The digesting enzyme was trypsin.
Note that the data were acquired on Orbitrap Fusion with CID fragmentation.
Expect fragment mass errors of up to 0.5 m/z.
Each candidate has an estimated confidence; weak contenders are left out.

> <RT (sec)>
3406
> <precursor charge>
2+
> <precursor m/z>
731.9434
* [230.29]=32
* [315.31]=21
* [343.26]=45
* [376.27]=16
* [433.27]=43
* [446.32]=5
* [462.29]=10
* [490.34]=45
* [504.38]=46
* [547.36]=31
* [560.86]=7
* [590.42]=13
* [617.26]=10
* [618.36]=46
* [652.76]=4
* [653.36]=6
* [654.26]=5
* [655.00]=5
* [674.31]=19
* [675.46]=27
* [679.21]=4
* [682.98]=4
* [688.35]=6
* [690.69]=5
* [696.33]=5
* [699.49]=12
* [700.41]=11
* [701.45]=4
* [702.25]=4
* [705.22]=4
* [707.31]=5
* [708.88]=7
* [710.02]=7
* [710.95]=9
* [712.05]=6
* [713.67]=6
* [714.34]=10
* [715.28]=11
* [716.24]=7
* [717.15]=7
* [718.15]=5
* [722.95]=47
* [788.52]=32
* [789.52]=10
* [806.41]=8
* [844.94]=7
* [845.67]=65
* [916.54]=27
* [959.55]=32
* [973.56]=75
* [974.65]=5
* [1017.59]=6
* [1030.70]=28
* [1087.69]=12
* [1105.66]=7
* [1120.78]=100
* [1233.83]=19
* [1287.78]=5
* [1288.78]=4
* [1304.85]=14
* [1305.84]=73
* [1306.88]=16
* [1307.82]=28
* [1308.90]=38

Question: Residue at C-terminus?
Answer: Lysine (K).

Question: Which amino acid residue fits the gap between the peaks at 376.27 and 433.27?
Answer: The gap equals 57.00 and corresponds to glycine (G), which has a residue mass of 57.02.

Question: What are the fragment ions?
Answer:
315.31 → a1+
343.26 → b1+
376.27 → y1+
433.27 → y2+
462.29 → a2+
490.34 → b2+
504.38 → y3+
547.36 → b3+
560.86 → y10++
590.42 → a4+
618.36 → b4+
674.31 → y4+
675.46 → b5+
714.34 → b6-H2O+
722.95 → prec-H2O++
788.52 → y6+
845.67 → y7+
916.54 → y8+
959.55 → b8+
973.56 → y9+
974.65 → y9+ 13C
1030.70 → b9+
1087.69 → b10+
1120.78 → y10+

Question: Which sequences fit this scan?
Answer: (tmt)-LFGAGGGK(ac)AGK(tmt) [99%]

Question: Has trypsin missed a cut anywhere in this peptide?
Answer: Missed cleavages: none.

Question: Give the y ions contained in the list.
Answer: y1, y2, y3, y4, y6, y7, y8, y9 and y10.

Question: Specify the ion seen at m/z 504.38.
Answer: m/z 504.38 is y3+: the last 3 residues (AGK), charge 1+.